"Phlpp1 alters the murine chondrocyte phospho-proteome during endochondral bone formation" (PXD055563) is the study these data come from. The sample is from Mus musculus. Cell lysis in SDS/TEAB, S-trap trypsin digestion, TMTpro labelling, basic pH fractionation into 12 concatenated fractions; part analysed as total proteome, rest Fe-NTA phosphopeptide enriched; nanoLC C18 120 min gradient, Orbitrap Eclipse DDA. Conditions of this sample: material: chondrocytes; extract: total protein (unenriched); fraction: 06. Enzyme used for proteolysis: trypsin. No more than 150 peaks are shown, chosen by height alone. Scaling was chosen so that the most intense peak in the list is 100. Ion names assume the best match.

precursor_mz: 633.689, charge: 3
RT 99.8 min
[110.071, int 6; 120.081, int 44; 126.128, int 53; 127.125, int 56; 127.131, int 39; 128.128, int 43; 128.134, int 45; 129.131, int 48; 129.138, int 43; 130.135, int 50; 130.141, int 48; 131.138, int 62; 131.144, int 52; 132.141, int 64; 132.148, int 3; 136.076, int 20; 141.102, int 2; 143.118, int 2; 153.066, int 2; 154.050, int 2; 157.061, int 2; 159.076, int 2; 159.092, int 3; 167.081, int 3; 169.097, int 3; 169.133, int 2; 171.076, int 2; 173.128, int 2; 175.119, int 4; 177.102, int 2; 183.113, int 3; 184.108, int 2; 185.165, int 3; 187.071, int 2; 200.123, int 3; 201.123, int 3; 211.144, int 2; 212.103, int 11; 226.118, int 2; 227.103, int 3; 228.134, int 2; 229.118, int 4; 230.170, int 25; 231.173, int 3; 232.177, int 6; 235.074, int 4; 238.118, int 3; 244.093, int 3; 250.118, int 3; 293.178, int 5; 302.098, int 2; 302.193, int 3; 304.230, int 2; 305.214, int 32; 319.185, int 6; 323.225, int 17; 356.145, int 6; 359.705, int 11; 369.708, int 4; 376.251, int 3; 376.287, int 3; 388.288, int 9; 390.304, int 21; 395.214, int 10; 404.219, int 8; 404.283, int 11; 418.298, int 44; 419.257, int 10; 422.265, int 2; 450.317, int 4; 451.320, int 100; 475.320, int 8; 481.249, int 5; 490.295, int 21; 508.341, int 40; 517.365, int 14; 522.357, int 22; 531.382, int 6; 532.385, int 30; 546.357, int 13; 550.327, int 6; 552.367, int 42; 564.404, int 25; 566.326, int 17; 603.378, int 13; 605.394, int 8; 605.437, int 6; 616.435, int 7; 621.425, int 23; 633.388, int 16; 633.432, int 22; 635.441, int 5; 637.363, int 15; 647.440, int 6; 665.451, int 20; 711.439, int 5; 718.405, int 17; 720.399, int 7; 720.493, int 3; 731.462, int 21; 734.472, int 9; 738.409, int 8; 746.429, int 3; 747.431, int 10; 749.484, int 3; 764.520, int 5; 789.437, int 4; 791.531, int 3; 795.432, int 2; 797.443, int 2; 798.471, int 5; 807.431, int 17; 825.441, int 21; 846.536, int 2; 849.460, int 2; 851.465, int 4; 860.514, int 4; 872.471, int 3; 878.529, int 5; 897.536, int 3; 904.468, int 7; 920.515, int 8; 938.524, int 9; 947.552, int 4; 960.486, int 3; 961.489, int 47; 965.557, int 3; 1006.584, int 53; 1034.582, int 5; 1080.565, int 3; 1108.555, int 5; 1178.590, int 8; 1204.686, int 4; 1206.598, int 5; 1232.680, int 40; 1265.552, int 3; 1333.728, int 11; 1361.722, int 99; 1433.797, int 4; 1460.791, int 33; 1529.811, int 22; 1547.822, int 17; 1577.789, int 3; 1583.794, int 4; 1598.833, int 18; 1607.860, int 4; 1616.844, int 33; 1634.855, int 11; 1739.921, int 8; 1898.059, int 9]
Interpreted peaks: 451.320 y1, 564.404 y2, 711.439 y3, 798.471 y4, 1333.728 y9, 419.257 b1, 566.326 b2, 637.363 b3, 738.409 b4, 825.441 b5, 938.524 b6, 647.440 y3-CH4SO, 734.472 y4-CH4SO, 897.536 y5-CH4SO, 720.399 b4-H2O, 807.431 b5-H2O, 920.515 b6-H2O, 797.443 a5, 120.081 immonium F, 136.076 immonium Y, 305.214 intact tag, 126.128 reporter, 127.125 reporter, 127.131 reporter, 128.128 reporter, 128.134 reporter, 129.131 reporter, 129.138 reporter, 130.135 reporter, 130.141 reporter, 131.138 reporter, 131.144 reporter, 132.141 reporter, 132.148 reporter
Match: [TMTpro]-NFATSLYSM[Oxidation]IK[TMTpro] [99%]
Matched intensity: 46%; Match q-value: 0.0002; Protein: Annexin A5 (Anxa5, P48036); Residues: 289-299; Species: Mus musculus; Observed mass: 1898.045 Da